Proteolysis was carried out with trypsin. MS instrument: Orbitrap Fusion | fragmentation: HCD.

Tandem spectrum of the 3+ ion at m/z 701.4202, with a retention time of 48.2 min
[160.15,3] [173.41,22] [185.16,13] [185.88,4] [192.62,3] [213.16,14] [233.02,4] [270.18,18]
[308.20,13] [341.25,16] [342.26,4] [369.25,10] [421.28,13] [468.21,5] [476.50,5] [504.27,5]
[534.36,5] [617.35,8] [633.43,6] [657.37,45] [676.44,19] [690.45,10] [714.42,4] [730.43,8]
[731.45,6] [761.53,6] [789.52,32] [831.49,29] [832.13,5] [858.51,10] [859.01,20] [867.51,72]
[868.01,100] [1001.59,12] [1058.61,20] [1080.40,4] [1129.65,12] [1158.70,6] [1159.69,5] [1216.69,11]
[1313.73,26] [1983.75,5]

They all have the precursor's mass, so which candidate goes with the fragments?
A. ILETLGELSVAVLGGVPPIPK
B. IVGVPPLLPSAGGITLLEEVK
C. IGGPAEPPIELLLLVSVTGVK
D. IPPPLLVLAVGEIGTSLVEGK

IVGVPPLLPSAGGITLLEEVK (B).

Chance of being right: 99%
Identified fragments:
185.16 a2
213.16 b2
270.18 b3
308.20 int PPL
341.25 a4
369.25 b4
421.28 int PPLL
504.27 y4
617.35 y5
657.37 y13++
676.44 b7
730.43 y6
761.53 a8
789.52 b8
831.49 y7
858.51 y17-H2O++
859.01 y17-NH3++
867.51 y17++
868.01 y17++ isotope
1001.59 y9
1058.61 y10
1129.65 y11
1158.70 b13
1216.69 y12
1313.73 y13